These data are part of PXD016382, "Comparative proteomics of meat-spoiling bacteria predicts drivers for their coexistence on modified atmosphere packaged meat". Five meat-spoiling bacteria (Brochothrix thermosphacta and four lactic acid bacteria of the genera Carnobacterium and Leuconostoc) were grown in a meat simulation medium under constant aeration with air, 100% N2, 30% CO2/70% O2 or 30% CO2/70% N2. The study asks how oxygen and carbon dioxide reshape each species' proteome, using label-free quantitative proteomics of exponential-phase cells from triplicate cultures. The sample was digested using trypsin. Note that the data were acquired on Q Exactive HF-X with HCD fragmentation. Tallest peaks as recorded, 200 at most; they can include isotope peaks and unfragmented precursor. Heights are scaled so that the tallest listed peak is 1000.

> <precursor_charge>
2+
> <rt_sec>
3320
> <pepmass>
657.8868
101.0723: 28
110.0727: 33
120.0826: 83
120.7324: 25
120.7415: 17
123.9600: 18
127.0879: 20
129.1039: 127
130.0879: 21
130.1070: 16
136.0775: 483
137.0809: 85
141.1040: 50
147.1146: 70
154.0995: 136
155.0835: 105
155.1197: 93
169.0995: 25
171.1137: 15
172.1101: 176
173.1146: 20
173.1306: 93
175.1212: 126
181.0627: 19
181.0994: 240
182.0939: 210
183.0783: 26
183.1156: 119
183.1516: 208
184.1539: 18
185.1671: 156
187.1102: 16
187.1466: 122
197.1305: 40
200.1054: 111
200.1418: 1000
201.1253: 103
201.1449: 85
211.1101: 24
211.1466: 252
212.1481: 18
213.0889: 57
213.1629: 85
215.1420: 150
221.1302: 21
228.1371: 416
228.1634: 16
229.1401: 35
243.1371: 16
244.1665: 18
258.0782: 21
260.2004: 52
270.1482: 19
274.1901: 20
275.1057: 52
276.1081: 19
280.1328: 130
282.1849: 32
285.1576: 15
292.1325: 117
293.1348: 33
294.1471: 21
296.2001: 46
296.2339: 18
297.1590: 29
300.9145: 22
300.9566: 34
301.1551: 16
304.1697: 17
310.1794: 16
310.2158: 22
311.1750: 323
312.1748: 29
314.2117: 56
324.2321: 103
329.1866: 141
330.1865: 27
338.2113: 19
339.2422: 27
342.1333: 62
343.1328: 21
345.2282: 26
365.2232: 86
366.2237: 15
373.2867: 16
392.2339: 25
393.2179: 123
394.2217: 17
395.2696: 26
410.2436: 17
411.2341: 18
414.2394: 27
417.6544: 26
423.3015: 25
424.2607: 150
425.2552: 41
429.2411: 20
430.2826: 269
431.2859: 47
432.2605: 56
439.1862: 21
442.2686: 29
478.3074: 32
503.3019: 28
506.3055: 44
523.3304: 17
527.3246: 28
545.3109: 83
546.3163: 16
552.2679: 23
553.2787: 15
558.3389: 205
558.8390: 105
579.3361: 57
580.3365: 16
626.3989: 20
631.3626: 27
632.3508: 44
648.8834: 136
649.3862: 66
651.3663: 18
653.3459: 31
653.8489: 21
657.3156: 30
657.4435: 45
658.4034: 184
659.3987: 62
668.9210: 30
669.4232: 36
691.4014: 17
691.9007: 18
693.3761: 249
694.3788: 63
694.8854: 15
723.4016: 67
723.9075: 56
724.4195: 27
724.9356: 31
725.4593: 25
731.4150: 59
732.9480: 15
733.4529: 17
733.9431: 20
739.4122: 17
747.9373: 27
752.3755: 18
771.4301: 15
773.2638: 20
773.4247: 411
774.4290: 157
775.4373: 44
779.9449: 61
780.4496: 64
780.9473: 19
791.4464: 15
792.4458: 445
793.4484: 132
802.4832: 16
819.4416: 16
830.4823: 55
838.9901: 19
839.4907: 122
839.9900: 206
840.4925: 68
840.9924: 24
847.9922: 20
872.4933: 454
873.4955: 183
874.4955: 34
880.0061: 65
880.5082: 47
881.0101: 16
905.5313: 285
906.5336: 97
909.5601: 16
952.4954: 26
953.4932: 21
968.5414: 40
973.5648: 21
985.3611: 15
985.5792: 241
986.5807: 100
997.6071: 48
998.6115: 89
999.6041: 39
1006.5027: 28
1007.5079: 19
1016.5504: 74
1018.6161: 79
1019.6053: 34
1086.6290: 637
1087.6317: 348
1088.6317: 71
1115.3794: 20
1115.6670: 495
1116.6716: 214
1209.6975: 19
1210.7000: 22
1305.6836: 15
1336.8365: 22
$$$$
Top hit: QAPLIVNFSGIR
Confidence: near certain, 99%
Other candidates: none close
Mods: none
Calculated monoisotopic mass: 1313.7456 Da
Precursor mass error: +10.2 ppm
Share of listed intensity explained: 26%
Bonds covered: 9 of 11
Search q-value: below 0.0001
Precursor neutral mass: 1313.759 Da
Residues whose order the peaks leave open: Q1-A2, G10-I11
Fragment annotation:
m/z 1115.6670: y10
m/z 792.4458: y7
m/z 905.5313: y8
m/z 693.3761: y6
m/z 1116.6716: y10 iso1
m/z 182.0939: b2-18
m/z 558.3389: y10(2+)
m/z 172.1101: a2
m/z 648.8834: precursor-18(2+)
m/z 793.4484: y7 iso1
m/z 280.1328: b3-17
m/z 175.1212: y1
m/z 393.2179: b4-17
m/z 292.1325: internal FSG
m/z 200.1054: b2
m/z 558.8390: y10(2+) iso1
m/z 324.2321: internal PLI
m/z 906.5336: y8 iso1
m/z 120.0826: F immonium
m/z 1018.6161: y9
m/z 649.3862: precursor-18(2+) iso1
m/z 694.3788: y6 iso1
m/z 579.3361: y5
m/z 432.2605: y4
m/z 506.3055: b5-17
m/z 293.1348: internal FSG iso1
m/z 282.1849: internal APL
m/z 297.1590: b3
m/z 101.0723: a1
m/z 183.0783: b2-17
m/z 345.2282: y3
m/z 395.2696: internal APLI
m/z 423.3015: internal PLIV
m/z 392.2339: b4-18
m/z 173.1146: a2 iso1
m/z 410.2436: b4
m/z 394.2217: b4-17 iso1
m/z 523.3304: b5
m/z 580.3365: y5 iso1
Probably co-isolated: NITLVDIDGVVR, charge 2, m/z 657.38; its peaks: b2 228.1371, y2 274.1901, b3 329.1866, y4 430.2826, b4 442.2686, y5 545.3109, y7 773.4247, y8 872.4933, y9 985.5792, y10 1086.6290